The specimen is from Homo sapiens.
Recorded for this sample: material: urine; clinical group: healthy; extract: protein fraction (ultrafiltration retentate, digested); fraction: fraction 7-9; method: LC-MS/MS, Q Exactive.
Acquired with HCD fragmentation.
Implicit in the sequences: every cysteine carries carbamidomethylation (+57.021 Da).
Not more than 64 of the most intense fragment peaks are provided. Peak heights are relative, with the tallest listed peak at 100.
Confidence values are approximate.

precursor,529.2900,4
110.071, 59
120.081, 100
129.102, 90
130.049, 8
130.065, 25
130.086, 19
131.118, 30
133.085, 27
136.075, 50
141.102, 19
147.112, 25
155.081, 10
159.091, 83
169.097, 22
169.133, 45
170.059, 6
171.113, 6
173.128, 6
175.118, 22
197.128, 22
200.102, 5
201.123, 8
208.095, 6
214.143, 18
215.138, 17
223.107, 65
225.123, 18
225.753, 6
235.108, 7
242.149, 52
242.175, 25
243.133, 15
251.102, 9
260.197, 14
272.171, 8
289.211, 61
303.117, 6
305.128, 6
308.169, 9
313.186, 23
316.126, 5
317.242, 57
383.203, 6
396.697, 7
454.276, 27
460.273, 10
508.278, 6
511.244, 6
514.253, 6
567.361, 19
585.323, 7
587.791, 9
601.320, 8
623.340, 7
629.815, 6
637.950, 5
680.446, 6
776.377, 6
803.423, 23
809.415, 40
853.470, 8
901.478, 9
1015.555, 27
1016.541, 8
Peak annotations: 110.071 = immonium H, 120.081 = immonium F, 129.102 = y1-H2O, 130.086 = y1-NH3, 136.075 = immonium Y, 141.102 = int(AP-CO), 147.112 = y1, 159.091 = immonium W, 169.097 = int(AP), 169.133 = int(PV-CO), 171.113 = int(LG), 197.128 = int(PV), 200.102 = int(QA), 225.123 = b2-NH3, 242.149 = b2, 260.197 = y2, 308.169 = int(LGH), 313.186 = b3, 316.126 = int(WE), 454.276 = y4, 508.278 = y9++, 567.361 = y5, 601.320 = y15+++, 680.446 = y6, 803.423 = y13++, 901.478 = y15++, 1015.555 = y9
Leading candidate: LQAPVWEFKYGDLLGHLK
How sure: 99%
Precursor error: -2.4 ppm
Explained intensity: 58%
Bond coverage: 9 of 17
Neutral mass: 2113.131 Da